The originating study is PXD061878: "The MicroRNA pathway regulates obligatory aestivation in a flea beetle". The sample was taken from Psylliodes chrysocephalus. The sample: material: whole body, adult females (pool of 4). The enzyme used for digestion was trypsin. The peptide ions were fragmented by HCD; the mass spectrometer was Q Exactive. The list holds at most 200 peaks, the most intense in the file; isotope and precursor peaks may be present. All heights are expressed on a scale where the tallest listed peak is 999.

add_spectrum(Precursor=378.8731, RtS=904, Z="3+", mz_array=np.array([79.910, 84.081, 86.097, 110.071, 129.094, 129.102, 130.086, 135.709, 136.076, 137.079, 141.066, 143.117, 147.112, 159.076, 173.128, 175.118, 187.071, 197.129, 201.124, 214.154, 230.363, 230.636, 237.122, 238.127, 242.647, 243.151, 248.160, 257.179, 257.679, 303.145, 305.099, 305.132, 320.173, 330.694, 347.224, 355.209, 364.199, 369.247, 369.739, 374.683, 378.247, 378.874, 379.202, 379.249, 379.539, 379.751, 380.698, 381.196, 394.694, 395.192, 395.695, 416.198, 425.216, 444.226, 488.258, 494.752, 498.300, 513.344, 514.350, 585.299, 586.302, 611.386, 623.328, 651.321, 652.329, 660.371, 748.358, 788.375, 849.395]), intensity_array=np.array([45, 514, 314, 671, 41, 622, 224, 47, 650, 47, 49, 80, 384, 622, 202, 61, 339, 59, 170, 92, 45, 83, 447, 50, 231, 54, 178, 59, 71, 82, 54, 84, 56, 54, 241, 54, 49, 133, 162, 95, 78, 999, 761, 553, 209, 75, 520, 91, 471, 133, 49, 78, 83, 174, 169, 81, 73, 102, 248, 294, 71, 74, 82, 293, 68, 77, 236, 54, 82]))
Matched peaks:
y1	147.11
y2	248.16
y3	347.22
y4++	242.65
b2	320.17
b4	488.26
b5	651.32
b6	788.38
b6++	394.69
b7++	444.23
b8++	494.75
y1-H2O	129.10
y1-NH3	130.09
b2-NH3	303.15
a5	623.33
p+++	378.87
imm K-NH3	84.08
imm H	110.07
imm Y	136.08
imm Y 13C	137.08
y4++ 13C	243.15
b5 13C	652.33
Proposed peptide: YRPAYHVTK 99%
Modifications: none; Explained intensity: 46%; Protein match: Myofilin (PSYICH_LOCUS15409, A0A9P0D7X3); Location: 111-119; Taxon: Psylliodes chrysocephalus; Residues whose order the peaks leave open: Y1-R2, P3-A4